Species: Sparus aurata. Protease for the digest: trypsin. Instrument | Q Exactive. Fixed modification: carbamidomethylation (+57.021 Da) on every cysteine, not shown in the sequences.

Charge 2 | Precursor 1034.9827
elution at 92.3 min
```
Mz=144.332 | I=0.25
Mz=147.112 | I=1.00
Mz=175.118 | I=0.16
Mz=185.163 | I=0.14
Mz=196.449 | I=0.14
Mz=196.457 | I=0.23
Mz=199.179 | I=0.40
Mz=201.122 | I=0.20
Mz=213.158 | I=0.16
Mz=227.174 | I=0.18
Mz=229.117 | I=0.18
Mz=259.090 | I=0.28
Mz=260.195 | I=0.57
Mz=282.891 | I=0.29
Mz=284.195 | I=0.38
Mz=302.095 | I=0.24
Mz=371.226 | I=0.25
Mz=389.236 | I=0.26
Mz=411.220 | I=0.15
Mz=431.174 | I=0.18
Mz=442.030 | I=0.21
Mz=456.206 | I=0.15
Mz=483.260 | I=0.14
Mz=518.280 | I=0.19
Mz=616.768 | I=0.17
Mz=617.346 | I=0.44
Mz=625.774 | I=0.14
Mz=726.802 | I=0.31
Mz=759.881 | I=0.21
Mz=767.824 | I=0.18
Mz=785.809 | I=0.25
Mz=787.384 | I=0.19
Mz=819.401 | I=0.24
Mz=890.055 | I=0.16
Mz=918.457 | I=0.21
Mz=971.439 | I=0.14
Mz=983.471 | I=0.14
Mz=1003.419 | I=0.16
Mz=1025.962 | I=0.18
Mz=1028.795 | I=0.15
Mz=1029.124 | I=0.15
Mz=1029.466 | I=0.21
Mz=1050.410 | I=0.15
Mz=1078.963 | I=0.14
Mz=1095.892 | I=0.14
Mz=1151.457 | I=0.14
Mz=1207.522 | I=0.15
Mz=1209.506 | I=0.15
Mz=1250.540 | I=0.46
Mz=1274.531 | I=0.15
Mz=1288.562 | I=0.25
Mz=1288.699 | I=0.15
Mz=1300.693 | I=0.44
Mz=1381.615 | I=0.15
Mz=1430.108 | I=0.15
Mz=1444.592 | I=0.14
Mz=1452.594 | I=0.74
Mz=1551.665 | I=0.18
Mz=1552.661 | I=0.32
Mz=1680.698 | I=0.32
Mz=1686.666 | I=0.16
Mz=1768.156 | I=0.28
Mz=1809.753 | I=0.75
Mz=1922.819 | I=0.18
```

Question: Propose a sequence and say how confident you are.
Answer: GAFCDDDRITVSDVEEIK, 99%

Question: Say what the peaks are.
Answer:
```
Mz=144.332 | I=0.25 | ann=none
Mz=147.112 | I=1.00 | ann=y1
Mz=175.118 | I=0.16 | ann=none
Mz=185.163 | I=0.14 | ann=none
Mz=196.449 | I=0.14 | ann=none
Mz=196.457 | I=0.23 | ann=none
Mz=199.179 | I=0.40 | ann=none
Mz=201.122 | I=0.20 | ann=internal TV
Mz=213.158 | I=0.16 | ann=none
Mz=227.174 | I=0.18 | ann=none
Mz=229.117 | I=0.18 | ann=internal VE
Mz=259.090 | I=0.28 | ann=internal EE
Mz=260.195 | I=0.57 | ann=y2
Mz=282.891 | I=0.29 | ann=none
Mz=284.195 | I=0.38 | ann=none
Mz=302.095 | I=0.24 | ann=none
Mz=371.226 | I=0.25 | ann=y3-H2O
Mz=389.236 | I=0.26 | ann=y3
Mz=411.220 | I=0.15 | ann=none
Mz=431.174 | I=0.18 | ann=internal SDVE
Mz=442.030 | I=0.21 | ann=none
Mz=456.206 | I=0.15 | ann=none
Mz=483.260 | I=0.14 | ann=none
Mz=518.280 | I=0.19 | ann=y4
Mz=616.768 | I=0.17 | ann=b11-H2O++
Mz=617.346 | I=0.44 | ann=y5
Mz=625.774 | I=0.14 | ann=b11++
Mz=726.802 | I=0.31 | ann=b13++
Mz=759.881 | I=0.21 | ann=y13++
Mz=767.824 | I=0.18 | ann=b14-NH3++
Mz=785.809 | I=0.25 | ann=none
Mz=787.384 | I=0.19 | ann=none
Mz=819.401 | I=0.24 | ann=y7
Mz=890.055 | I=0.16 | ann=none
Mz=918.457 | I=0.21 | ann=none
Mz=971.439 | I=0.14 | ann=none
Mz=983.471 | I=0.14 | ann=none
Mz=1003.419 | I=0.16 | ann=none
Mz=1025.962 | I=0.18 | ann=prec-H2O++
Mz=1028.795 | I=0.15 | ann=none
Mz=1029.124 | I=0.15 | ann=none
Mz=1029.466 | I=0.21 | ann=none
Mz=1050.410 | I=0.15 | ann=none
Mz=1078.963 | I=0.14 | ann=none
Mz=1095.892 | I=0.14 | ann=none
Mz=1151.457 | I=0.14 | ann=none
Mz=1207.522 | I=0.15 | ann=none
Mz=1209.506 | I=0.15 | ann=none
Mz=1250.540 | I=0.46 | ann=b11
Mz=1274.531 | I=0.15 | ann=none
Mz=1288.562 | I=0.25 | ann=none
Mz=1288.699 | I=0.15 | ann=y11
Mz=1300.693 | I=0.44 | ann=none
Mz=1381.615 | I=0.15 | ann=none
Mz=1430.108 | I=0.15 | ann=none
Mz=1444.592 | I=0.14 | ann=none
Mz=1452.594 | I=0.74 | ann=b13
Mz=1551.665 | I=0.18 | ann=b14
Mz=1552.661 | I=0.32 | ann=b14 iso1
Mz=1680.698 | I=0.32 | ann=b15
Mz=1686.666 | I=0.16 | ann=none
Mz=1768.156 | I=0.28 | ann=none
Mz=1809.753 | I=0.75 | ann=b16
Mz=1922.819 | I=0.18 | ann=b17
```

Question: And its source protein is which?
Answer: Inositol-1-monophosphatase (LOC115570187, A0A671WEN1), residues 141 to 158.